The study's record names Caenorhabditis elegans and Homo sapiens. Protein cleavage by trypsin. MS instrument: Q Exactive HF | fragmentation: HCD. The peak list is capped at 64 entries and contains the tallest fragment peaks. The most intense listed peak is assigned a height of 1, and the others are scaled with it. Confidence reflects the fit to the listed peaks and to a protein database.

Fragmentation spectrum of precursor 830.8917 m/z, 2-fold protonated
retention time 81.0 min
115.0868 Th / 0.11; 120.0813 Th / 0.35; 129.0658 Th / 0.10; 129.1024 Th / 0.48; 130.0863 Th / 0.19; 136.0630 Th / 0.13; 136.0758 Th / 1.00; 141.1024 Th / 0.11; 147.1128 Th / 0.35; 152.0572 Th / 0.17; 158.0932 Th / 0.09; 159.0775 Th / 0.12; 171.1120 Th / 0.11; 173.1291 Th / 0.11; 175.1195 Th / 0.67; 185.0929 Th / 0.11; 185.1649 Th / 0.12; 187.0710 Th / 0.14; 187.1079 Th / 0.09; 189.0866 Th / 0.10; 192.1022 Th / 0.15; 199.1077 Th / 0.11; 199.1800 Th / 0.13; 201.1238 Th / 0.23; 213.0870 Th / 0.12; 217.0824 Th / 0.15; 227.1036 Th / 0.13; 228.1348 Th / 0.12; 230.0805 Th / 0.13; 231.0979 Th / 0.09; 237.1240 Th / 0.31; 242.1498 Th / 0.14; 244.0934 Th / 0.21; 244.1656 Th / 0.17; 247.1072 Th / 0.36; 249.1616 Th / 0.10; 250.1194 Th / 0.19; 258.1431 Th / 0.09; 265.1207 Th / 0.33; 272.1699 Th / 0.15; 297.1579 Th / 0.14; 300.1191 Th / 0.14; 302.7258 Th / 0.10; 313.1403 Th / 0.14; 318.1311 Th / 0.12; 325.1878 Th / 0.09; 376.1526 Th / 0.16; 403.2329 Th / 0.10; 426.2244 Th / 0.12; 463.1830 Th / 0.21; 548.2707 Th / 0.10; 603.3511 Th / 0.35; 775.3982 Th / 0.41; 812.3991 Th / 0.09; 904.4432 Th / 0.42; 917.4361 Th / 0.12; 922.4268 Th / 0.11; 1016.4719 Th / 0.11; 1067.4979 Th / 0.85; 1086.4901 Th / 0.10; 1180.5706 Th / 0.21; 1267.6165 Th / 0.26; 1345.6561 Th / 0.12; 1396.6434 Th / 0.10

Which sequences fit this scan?
YTESIYEGDTVVER, almost certain

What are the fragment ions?
  136.0758 Y immonium
  158.0932 y1-NH3
  159.0775 internal EG-CO
  173.1291 internal SI-CO
  175.1195 y1
  187.0710 internal EG
  189.0866 internal ES-CO
  201.1238 internal SI
  213.0870 internal TE-H2O
  217.0824 internal ES
  231.0979 internal TE
  237.1240 a2
  247.1072 b2-H2O
  265.1207 b2
  300.1191 internal TES-H2O
  318.1311 internal TES
  376.1526 b3-H2O
  403.2329 y3
  463.1830 b4-H2O
  603.3511 y5
  775.3982 y7
  904.4432 y8
  1067.4979 y9
  1180.5706 y10
  1267.6165 y11
  1396.6434 y12

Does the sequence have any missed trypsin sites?
Missed sites: 0.

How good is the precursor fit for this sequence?
The theoretical value, m/z 830.8887, yields a relative error of +3.6 ppm.

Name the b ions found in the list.
b2.

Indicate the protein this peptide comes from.
Rab-GAP TBC domain-containing protein (tbc-9, G5EBE2, Caenorhabditis elegans), residues 711 to 724.